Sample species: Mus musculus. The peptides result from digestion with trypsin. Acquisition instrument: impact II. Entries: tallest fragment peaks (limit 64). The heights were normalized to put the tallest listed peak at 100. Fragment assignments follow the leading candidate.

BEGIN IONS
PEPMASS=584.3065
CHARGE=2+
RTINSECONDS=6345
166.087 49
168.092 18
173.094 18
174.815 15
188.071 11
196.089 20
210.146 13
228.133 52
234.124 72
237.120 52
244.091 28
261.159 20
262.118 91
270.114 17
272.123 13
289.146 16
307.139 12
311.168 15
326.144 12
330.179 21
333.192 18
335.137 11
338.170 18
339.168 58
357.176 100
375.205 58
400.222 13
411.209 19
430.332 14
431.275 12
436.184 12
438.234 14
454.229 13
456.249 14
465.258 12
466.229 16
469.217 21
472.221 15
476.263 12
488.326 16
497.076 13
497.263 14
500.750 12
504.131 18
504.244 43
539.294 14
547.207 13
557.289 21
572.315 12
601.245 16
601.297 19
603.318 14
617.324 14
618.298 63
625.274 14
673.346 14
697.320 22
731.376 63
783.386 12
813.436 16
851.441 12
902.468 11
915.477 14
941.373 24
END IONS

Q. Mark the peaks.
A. y1 +F (166.087), y2 +A (237.120), y3 +T (338.170), b2 +NF (262.118), b3 +L (375.205), b4 +E (504.244), b5 +N (618.298), b6 +L (731.376), a2 (234.124), int LEN-H2O (339.168), int LEN (357.176), int ENLV (456.249)

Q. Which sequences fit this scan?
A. NFLENLVTAF
Assignment confidence: 99%
Close rivals: none in contention

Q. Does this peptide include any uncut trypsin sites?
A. No.

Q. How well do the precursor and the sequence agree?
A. Expected m/z 584.3059; deviation +1.1 ppm.

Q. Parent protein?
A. Collagen alpha-1(XIV) chain (Col14a1, Q80X19), residues 180 to 189.

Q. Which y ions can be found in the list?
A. y1, y2 and y3.